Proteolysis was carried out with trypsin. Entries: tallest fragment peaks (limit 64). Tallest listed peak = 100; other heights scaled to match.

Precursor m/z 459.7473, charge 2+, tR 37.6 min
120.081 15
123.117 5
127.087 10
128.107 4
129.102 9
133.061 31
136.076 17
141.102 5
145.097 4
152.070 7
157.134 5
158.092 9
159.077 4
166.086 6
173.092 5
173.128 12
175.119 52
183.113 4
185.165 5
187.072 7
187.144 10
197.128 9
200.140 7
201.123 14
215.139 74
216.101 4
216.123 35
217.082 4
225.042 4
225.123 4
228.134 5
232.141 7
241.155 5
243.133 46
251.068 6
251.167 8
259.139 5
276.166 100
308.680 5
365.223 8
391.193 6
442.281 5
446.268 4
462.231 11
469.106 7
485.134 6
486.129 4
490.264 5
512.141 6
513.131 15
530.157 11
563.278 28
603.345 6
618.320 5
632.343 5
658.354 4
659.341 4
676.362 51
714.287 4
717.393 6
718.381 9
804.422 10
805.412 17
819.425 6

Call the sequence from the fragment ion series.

Precursor at m/z 459.7473 and 2+, hence neutral mass 917.480 Da.

y ladder, starting at 19.018 for water plus a proton, read from the C-terminus:
y1 175.119: +156.101 = R
y2 276.166: +101.047 = T
y3 391.193: +115.027 = D
y4 462.231: +71.038 = A
y5 563.278: +101.047 = T
y6 676.362: +113.084 = L/I
y7 805.412: +129.050 = E
Last y -> MH+ (whole peptide): 113.08 = L/I

LELTADTR matches; calculated mass 917.482 Da. The steps do not tell L from I, so the letters chosen there are not shown by the ladders.

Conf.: 99%
Ion assignments: TA-CO internal 145.097, y1-NH3 158.092, AD-CO internal 159.077, TA internal 173.092, y1 175.119, AD internal 187.072, a2 215.139, DT internal 217.082, b2-H2O 225.123, b2 243.133, y2-NH3 259.139, y2 276.166, y3 391.193, y4 462.231, y5 563.278, y6-H2O 658.354, y6-NH3 659.341, y6 676.362, y7 805.412